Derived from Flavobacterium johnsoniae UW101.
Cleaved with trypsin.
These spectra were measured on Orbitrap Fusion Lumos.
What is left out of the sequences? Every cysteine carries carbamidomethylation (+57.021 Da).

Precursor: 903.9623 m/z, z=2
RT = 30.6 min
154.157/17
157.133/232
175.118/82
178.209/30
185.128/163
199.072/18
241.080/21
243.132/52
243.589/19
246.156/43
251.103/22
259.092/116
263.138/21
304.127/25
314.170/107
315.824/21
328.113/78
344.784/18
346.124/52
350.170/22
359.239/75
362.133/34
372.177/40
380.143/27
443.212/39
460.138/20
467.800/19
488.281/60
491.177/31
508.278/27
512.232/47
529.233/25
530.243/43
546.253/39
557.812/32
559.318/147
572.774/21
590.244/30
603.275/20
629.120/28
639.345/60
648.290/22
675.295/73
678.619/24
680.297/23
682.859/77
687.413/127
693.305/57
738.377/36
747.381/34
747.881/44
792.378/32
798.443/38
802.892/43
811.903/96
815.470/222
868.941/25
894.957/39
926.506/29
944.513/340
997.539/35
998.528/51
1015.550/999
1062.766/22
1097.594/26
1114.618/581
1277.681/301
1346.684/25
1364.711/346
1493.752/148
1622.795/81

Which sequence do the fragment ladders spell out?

The precursor ion at m/z 903.9623 carries charge 2+, so its neutral mass is 1805.910 Da.

From the C-terminus, the y series, with water plus one proton (19.018) as its origin:
y1 175.118: +156.100 = R
y2 246.156: +71.038 = A
y3 359.239: +113.083 = L/I
y4 488.281: +129.042 = E
y5 559.318: +71.037 = A
y6 687.413: +128.095 = K
y7 815.470: +128.057 = Q
y8 944.513: +129.043 = E
y9 1015.550: +71.037 = A
y10 1114.618: +99.068 = V
y11 1277.681: +163.063 = Y
y12 1364.711: +87.030 = S
y13 1493.752: +129.041 = E
y14 1622.795: +129.043 = E
Mass difference, last y ion to MH+: 184.12 = perhaps A + L/I (order unknown)

b series (read from the N-terminus; start 1.007, a proton):
b2 185.128: +184.121 = perhaps A + L/I (order unknown)
b3 314.170: +129.042 = E
b4 443.212: +129.042 = E
b5 530.243: +87.031 = S
b6 693.305: +163.062 = Y
b7 792.378: +99.073 = V

Together the steps give (184.121 Da)EESYVAEQKAELAR, with each open stretch written as its mass. Any L could be I.

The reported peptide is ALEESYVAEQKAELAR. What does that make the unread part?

184.121 = AL (calculated 184.121)
Peptide mass: 1805.916 Da (calculated).

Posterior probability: 99%
Fragment assignments: a2+ 157.133, y1+ 175.118, b2+ 185.128, EE-H2O internal 241.080, LE internal 243.132, y2+ 246.156, SY internal 251.103, EE internal 259.092, YV internal 263.138, b3+ 314.170, EES-H2O internal 328.113, EES internal 346.124, SYV internal 350.170, y3+ 359.239, ESY-H2O internal 362.133, LEE internal 372.177, ESY internal 380.143, b4+ 443.212, y4+ 488.281, y9++ 508.278, b5-H2O+ 512.232, b5+ 530.243, y10++ 557.812, y5+ 559.318, y11++ 639.345, b6-H2O+ 675.295, y12++ 682.859, y6+ 687.413, b6+ 693.305, y13-H2O++ 738.377, y13++ 747.381, y13++ 13C 747.881, b7+ 792.378, y7-NH3+ 798.443, y14-H2O++ 802.892, y14++ 811.903, y7+ 815.470, p-H2O++ 894.957, y8-H2O+ 926.506, y8+ 944.513, y9-H2O+ 997.539, y9-NH3+ 998.528, y9+ 1015.550, y10-NH3+ 1097.594, y10+ 1114.618, y11+ 1277.681, y12+ 1364.711, y13+ 1493.752, y14+ 1622.795